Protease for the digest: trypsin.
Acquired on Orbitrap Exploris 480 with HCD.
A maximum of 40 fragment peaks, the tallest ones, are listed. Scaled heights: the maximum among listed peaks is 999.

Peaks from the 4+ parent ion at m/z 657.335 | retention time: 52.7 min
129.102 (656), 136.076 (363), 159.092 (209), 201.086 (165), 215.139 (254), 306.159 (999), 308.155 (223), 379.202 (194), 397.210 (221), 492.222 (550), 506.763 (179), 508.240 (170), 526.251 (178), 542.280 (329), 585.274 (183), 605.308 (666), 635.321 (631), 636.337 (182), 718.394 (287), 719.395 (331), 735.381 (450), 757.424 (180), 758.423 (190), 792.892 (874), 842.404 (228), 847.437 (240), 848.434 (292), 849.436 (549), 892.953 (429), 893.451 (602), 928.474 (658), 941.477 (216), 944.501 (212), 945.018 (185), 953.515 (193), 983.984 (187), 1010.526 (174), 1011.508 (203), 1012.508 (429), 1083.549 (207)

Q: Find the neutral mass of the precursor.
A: 2625.311 Da, found by subtracting 1.00728 from the m/z and multiplying the difference by 4.

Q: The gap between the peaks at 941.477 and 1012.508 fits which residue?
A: The step is 71.031; alanine (A) has residue mass 71.037 and matches it.

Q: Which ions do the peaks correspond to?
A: 159.092 = imm W, 201.086 = b2, 215.139 = internal LT, 397.210 = b4-H2O, 506.763 = y9++, 526.251 = b5-H2O, 542.280 = y10++, 585.274 = y5, 635.321 = y11++, 735.381 = y13++, 792.892 = y14++, 842.404 = y7, 849.436 = y15++, 892.953 = y16++, 893.451 = y16++ isotope, 928.474 = y17++, 941.477 = y8, 983.984 = y18-NH3++, 1012.508 = y9, 1083.549 = y10

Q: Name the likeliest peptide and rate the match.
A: EALTEVQASLDSLWAAVEKDAHSR - 0.99
Likely also present: ELKEKFPDAVLKNVYEILADMR (4+, m/z 656.11): 306.159 = y2, 492.222 = y4, 605.308 = y5, 718.394 = y6, 847.437 = y7